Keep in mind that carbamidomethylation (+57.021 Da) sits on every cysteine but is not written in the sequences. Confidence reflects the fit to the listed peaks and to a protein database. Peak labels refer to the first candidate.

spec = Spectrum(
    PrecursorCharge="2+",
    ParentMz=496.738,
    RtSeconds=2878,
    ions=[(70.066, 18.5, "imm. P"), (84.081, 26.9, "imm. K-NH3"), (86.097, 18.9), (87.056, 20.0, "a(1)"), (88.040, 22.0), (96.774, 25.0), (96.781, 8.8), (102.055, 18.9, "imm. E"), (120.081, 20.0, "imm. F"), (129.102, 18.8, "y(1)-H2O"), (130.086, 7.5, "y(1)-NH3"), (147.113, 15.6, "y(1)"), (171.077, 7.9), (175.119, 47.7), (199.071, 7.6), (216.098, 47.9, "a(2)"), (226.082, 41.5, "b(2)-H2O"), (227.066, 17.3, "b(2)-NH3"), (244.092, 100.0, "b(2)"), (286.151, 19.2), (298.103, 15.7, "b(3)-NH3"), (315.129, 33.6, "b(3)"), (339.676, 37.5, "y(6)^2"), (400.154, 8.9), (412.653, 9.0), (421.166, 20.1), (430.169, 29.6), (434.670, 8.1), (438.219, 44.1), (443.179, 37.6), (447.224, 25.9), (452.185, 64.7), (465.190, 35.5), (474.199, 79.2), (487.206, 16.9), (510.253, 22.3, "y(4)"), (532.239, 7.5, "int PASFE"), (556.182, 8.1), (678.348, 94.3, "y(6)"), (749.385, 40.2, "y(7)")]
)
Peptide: NEAPASFEK (very high)
Modifications: none
Formula: C43H65N11O16
Intensity explained: 53%
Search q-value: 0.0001
Protein match: Exodeoxyribonuclease 7 small subunit (xseB, P0A8H1)
Protein's organism: Escherichia coli
Neutral mass: 991.461 Da
Order not shown by the fragments: N1-E2, P4-A5, S6-E8

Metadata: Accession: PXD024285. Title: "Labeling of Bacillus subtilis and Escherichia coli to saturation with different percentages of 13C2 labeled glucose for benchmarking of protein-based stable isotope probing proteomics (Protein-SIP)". Organisms in this study: Escherichia coli and Bacillus subtilis subsp. subtilis 6051-HGW. Sample details: strain: K12; material: cells; medium: M9 minimal medium with glucose; treatment: glucose-2-13C labeling; dose: 0% 13C2 glucose (natural abundance). The peptides result from digestion with trypsin. The mass spectrometer used was Q Exactive Plus, with HCD as the fragmentation method.